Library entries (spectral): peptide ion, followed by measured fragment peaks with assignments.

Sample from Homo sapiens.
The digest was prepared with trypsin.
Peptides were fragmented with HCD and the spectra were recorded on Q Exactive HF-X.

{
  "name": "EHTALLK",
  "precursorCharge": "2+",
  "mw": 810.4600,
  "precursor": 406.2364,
  "data": {"70.066": 619, "72.081": 2158, "84.081": [2683, "imm. K-NH3"], "86.097": [4390, "imm. L/I"], "110.071": [1526, "imm. H"], "115.087": 728, "120.081": 1039, "129.102": [4941, "y1-H2O"], "130.086": [4365, "y1-NH3"], "136.075": 3054, "143.081": 563, "143.117": 1475, "147.112": [10000, "y1"], "166.061": 814, "175.118": 641, "181.108": 792, "192.076": 643, "207.112": 1401, "209.103": 2502, "221.103": 1425, "233.164": 1638, "235.107": 674, "249.097": [2045, "b2-H2O"], "260.196": [1810, "y2"], "261.159": 656, "267.108": [1698, "b2"], "286.176": [793, "internal TAL"], "312.870": 690, "341.715": [1355, "y6^2"], "350.144": [651, "b3-H2O"], "370.225": 787, "388.227": 1631, "397.231": [2231, "prec-H2O^2"], "403.172": 610, "421.183": [1573, "b4-H2O"], "515.292": 650, "522.781": 914, "534.266": [997, "b5-H2O"], "545.363": [1359, "y5"], "602.387": 710}
}
Chance of being right: 99%

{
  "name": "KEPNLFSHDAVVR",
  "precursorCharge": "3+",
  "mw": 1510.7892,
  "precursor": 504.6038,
  "data": {"110.072": [2334, "imm. H"], "120.081": [1744, "imm. F"], "129.102": 9224, "136.076": 790, "147.113": 555, "167.055": 609, "170.092": 2710, "175.119": [3064, "y1"], "212.103": 1659, "218.096": 2942, "235.108": 610, "237.123": 3003, "240.134": [1476, "b2-H2O"], "242.186": 768, "246.090": 2203, "265.118": 629, "272.171": 10000, "290.145": 2576, "299.061": 800, "301.059": 530, "304.164": 549, "325.187": [972, "internal PNL"], "348.693": [658, "y6^2"], "377.132": 990, "389.254": 559, "425.263": 514, "433.219": 1633, "444.286": 612, "545.304": 811, "559.320": [1078, "y5"], "561.242": 581, "619.373": 1897, "627.834": [1934, "y11^2"], "632.282": 1387, "696.379": [610, "y6"], "745.420": 2118, "763.321": 1796, "766.436": 1248, "783.410": [1525, "y7"], "930.481": [981, "y8"]}
}
Chance of being right: 99%

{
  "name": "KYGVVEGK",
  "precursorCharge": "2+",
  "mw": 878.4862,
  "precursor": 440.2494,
  "data": {"70.066": 1192, "72.081": [2913, "imm. V"], "74.061": 241, "84.045": [263, "imm. E-H2O"], "84.081": [10000, "imm. K-NH3"], "85.066": 265, "86.097": 851, "101.107": [753, "a1"], "102.055": [489, "imm. E"], "102.092": 241, "110.071": 1550, "115.086": 224, "120.081": 339, "129.102": [9971, "y1-H2O"], "130.086": [816, "y1-NH3"], "136.076": [557, "imm. Y"], "147.112": [1119, "y1"], "157.096": 417, "175.119": 683, "186.123": [508, "y2-H2O"], "187.108": [233, "y2-NH3"], "189.086": 293, "204.134": [2428, "y2"], "225.651": 598, "247.143": 642, "265.116": 279, "275.138": [311, "b2-NH3"], "288.202": 280, "292.164": [266, "b2"], "300.631": 249, "315.166": [662, "y3-H2O"], "320.160": [454, "internal YGV"], "333.175": [825, "y3"], "431.228": [280, "b4-NH3"], "431.737": [1061, "prec-NH3^2"], "550.794": 283, "581.805": 756, "588.335": [1792, "y6"], "589.330": 356, "751.397": [1593, "y7"]}
}
Chance of being right: 99%